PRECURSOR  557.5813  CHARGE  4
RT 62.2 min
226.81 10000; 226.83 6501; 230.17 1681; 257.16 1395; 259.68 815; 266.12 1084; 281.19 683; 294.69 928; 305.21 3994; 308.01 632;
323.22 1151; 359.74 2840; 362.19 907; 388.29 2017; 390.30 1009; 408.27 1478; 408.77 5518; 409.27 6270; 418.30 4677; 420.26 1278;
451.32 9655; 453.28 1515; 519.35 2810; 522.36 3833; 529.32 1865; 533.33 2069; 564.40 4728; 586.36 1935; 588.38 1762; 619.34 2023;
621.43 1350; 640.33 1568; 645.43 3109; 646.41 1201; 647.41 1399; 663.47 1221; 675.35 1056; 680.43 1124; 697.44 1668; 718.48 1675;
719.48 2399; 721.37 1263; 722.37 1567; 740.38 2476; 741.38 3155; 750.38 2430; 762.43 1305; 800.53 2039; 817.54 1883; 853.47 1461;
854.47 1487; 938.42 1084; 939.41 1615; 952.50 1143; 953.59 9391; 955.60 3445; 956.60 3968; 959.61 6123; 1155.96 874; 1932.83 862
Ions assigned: 451.32 is y1 +K[TMTpro] | 564.40 is y2 +L | 663.47 is y3 +V | 800.53 is y4 +H | 533.33 is y6^2+ +HQ | 646.41 is y8^2+ +LL | 418.30 is b1 +[TMTpro]-L | 519.35 is b2 +T | 647.41 is b3 +Q | 762.43 is b4 +D | 390.30 is a1 | 305.21 is cleaved tag
Shortlist:
#1 [TMTpro]-LTQDSSLLHQHVLK[TMTpro] 99%
Theoretical neutral mass: 2226.2981 Da

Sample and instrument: Cleaved with trypsin. Mass spectrometer: Orbitrap Fusion Lumos.